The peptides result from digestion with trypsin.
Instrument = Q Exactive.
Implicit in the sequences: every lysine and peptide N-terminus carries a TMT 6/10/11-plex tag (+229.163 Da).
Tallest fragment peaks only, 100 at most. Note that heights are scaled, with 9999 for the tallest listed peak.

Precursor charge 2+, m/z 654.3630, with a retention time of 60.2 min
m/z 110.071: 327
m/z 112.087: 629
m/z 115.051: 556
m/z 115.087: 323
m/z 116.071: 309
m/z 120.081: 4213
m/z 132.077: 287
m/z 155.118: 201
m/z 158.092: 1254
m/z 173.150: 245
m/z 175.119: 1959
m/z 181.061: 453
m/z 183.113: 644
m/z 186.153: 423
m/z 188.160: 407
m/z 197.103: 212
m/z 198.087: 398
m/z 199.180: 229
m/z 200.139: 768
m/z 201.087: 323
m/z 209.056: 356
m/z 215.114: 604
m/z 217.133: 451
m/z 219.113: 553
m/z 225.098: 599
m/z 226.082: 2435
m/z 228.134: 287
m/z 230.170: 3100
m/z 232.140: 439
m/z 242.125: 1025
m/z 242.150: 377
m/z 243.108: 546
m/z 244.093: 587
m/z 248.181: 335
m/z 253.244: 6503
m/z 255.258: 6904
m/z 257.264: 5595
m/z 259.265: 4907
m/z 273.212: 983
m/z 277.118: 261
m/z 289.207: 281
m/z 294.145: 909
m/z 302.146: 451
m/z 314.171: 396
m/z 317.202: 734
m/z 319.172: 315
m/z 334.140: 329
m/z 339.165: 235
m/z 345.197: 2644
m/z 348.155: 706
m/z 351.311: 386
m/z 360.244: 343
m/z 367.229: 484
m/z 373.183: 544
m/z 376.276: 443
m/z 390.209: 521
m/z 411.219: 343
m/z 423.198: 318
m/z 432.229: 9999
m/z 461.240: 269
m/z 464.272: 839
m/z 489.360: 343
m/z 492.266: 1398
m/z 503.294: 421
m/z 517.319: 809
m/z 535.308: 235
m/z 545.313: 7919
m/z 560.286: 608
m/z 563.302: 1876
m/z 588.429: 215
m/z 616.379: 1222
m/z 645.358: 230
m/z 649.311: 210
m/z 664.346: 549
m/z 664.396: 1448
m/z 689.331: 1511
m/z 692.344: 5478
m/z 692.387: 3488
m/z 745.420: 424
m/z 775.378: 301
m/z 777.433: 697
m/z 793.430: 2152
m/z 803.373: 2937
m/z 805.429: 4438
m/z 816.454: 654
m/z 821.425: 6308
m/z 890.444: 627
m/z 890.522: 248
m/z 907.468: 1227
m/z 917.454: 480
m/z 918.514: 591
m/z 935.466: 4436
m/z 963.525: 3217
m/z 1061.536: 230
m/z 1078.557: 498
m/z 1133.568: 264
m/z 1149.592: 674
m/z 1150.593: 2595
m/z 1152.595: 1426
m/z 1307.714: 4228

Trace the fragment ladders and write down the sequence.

Precursor m/z = 654.3630, charge = 2+, neutral mass = 1306.711 Da.

The y ions, taken from the C-terminus, build up from water plus a proton (19.018):
y1 175.119: +156.101 = R
y2 232.140: +57.021 = G
y3 319.172: +87.032 = S
y4 390.209: +71.037 = A
y5 503.294: +113.085 = L/I
y6 616.379: +113.085 = L/I
y7 745.420: +129.041 = E
y8 816.454: +71.034 = A
y9 963.525: +147.071 = F
Mass difference, last y ion to MH+: 344.19 = D with the terminal +229.16

b series, read from the N-terminus, beginning at a proton (1.007):
b1 345.197: +344.190 = D with the terminal +229.16
b2 492.266: +147.069 = F
b3 563.302: +71.036 = A
b4 692.344: +129.042 = E
b5 805.429: +113.085 = L/I
b6 918.514: +113.085 = L/I

The match is DFAELIASGR (calculated mass 1306.708 Da). The masses do not tell L from I, so that choice is not read from the ladders.

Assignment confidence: 0.99
Fragment assignments:
| m/z | ion |
|---|---|
| 175.12 | y1 |
| 232.14 | y2 |
| 319.17 | y3 |
| 390.21 | y4 |
| 503.29 | y5 |
| 616.38 | y6 |
| 745.42 | y7 |
| 816.45 | y8 |
| 963.53 | y9 |
| 345.20 | b1 |
| 492.27 | b2 |
| 563.30 | b3 |
| 692.34 | b4 |
| 805.43 | b5 |
| 918.51 | b6 |
| 158.09 | y1-NH3 |
| 215.11 | y2-NH3 |
| 302.15 | y3-NH3 |
| 373.18 | y4-NH3 |
| 317.20 | a1 |
| 464.27 | a2 |
| 535.31 | a3 |
| 664.35 | a4 |
| 777.43 | a5 |
| 890.52 | a6 |
| 645.36 | precursor-H2O++ |
| 1307.71 | precursor |
| 314.17 | internal AEL |
| 348.16 | internal FAE |
| 461.24 | internal FAEL |
| 112.09 | imm. R-NH3 |
| 120.08 | imm. F |
| 230.17 | intact tag |